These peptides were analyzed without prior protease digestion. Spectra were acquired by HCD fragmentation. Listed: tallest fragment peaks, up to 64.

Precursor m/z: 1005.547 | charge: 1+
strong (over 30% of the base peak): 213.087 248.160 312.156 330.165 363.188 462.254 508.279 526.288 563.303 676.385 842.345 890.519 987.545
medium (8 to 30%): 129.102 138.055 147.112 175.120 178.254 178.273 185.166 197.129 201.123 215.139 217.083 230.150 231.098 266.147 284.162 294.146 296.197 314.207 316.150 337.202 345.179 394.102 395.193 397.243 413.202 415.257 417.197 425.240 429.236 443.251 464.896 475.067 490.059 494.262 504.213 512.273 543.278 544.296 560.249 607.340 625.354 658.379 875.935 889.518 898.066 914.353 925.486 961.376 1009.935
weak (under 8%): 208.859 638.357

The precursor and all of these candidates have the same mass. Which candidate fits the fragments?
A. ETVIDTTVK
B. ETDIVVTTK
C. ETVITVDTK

Answer: C
Matched b and y ions stand at 6 for A, 3 for B and 10 for C.

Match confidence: firm
Assignments: 563.303 [y5], 330.165 [b3], 248.160 [y2], 363.188 [y3], 526.288 [b5-H2O], 462.254 [y4], 676.385 [y6], 231.098 [b2], 625.354 [b6-H2O], 296.197 [TVI-H2O internal], 443.251 [b4], 316.150 [TVD internal], 314.207 [TVI internal], 429.236 [ITVD internal], 215.139 [IT internal], 415.257 [a4], 230.150 [y2-H2O], 544.296 [b5], 425.240 [b4-H2O], 201.123 [TV internal], 197.129 [IT-H2O internal], 217.083 [DT internal], 658.379 [y6-H2O], 129.102 [y1-H2O], 147.112 [y1], 417.197 [TVDT internal]